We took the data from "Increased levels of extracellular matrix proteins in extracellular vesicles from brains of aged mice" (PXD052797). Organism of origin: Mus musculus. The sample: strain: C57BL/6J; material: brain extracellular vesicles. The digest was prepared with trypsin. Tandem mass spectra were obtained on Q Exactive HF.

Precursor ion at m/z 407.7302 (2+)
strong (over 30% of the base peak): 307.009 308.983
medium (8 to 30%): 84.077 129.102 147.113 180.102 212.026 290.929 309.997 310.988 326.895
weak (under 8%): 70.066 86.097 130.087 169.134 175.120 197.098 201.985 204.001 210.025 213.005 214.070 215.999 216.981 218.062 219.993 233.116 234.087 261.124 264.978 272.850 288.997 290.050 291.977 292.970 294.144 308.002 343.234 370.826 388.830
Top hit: GRPGQTAK
Estimated probability: 0.60
Also possible: another sequence or form (0.40)
Observed mass: 813.446 Da
What each peak is: 147.113: y1 | 129.102: y1-H2O | 130.087: y1-NH3 | 70.066: imm. P